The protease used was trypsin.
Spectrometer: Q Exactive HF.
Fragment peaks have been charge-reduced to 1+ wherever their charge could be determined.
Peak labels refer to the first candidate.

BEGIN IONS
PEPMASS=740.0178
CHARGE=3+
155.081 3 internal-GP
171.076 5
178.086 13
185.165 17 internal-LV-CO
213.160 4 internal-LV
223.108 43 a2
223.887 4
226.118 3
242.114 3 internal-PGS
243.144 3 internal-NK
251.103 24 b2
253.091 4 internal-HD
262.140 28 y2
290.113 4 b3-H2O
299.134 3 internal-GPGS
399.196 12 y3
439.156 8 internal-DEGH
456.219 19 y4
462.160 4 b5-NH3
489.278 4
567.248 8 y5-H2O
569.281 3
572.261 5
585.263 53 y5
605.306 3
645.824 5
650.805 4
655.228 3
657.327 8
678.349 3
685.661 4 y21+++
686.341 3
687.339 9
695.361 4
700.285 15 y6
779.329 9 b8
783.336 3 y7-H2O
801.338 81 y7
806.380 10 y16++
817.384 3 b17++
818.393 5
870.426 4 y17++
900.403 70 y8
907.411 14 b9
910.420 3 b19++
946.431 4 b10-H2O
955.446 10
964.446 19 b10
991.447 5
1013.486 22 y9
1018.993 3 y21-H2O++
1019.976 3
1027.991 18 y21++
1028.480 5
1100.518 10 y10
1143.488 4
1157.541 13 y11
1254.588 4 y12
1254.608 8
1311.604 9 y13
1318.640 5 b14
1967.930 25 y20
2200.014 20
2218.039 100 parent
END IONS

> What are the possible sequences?
YSGGNKGDKGPGSLVTDEGHDK (0.99)